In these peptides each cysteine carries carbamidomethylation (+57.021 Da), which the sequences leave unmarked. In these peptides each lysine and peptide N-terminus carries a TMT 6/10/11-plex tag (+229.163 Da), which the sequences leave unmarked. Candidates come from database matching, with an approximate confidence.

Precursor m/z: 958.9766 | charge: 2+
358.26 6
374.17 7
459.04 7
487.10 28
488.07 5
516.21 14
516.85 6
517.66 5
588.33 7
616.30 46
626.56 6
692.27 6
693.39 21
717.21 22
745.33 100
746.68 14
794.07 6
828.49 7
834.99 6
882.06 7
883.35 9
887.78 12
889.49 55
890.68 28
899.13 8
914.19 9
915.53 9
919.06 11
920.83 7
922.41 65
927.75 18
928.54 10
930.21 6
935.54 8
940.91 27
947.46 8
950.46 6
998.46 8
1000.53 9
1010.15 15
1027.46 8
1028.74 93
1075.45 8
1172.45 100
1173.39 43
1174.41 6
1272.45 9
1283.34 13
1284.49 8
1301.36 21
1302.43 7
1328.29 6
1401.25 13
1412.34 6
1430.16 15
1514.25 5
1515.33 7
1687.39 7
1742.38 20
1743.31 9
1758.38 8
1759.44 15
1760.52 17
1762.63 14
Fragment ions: b2 (358.26), a3 (459.04), b3 (487.10), b3 iso1 (488.07), y4 (516.21), a4 (588.33), b4 (616.30), a5 (717.21), b5 (745.33), y7 (889.49), y7 iso1 (890.68), b7 (899.13), y8-H2O or a8 (1000.53), y9 (1075.45), y10 (1172.45), y10 iso1 (1173.39), b10 (1272.45), y11 (1301.36), y11 iso1 (1302.43)
Proposed sequence: AGEEEPGEPFEIVER, very high
PTMs: only the fixed ones
Explained intensity: 47%
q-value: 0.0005
Protein: Ankyrin-2 (Ank2, Q8C8R3)
Residues: 1507-1521
Precursor neutral mass: 1915.939 Da
Order taken from the database: A1-G2, P9-F10, I12-R15

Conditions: Organisms in this study: Homo sapiens and Mus musculus. Sample conditions: material: hippocampus; tmt channels: Ubqln2 knockout and wild type littermates mixed; method: TMT10-plex SPS-MS3, Orbitrap Fusion; fraction: 4. Cleavage enzyme: trypsin. How were the ions fragmented? By CID. Low-resolution MS/MS; allow 0.5 m/z on fragment masses.